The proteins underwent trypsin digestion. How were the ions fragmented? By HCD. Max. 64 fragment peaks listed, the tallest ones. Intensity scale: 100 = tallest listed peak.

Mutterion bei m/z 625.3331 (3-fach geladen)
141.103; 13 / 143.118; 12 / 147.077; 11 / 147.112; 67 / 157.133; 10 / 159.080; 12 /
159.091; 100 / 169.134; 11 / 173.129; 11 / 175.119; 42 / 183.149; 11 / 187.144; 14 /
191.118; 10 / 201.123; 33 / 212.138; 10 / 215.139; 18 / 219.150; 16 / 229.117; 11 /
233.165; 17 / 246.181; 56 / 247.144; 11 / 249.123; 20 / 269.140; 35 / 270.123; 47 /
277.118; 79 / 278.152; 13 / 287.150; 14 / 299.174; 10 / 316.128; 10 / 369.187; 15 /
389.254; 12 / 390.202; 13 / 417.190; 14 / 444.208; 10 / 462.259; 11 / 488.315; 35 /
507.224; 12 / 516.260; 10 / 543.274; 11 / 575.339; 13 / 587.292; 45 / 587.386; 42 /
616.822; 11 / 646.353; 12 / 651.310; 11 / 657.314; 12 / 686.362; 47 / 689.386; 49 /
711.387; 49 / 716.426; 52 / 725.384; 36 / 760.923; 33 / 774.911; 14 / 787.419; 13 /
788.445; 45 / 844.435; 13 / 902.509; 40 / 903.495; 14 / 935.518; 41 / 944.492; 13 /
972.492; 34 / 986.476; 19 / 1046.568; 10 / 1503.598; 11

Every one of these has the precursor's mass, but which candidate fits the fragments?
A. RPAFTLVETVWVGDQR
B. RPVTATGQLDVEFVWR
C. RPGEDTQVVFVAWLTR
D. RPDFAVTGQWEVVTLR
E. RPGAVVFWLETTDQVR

The answer is D. Matched b and y ions: 1 for A, 1 for B, 3 for C, 13 for D and 1 for E.

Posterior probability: 0.99
Identified fragments: 175.119 -> y1 | 389.254 -> y3 | 488.315 -> y4 | 587.386 -> y5 | 716.426 -> y6 | 902.509 -> y7 | 369.187 -> b3 | 516.260 -> b4 | 587.292 -> b5 | 686.362 -> b6 | 787.419 -> b7 | 844.435 -> b8 | 972.492 -> b9 | 944.492 -> a9 | 159.091 -> imm W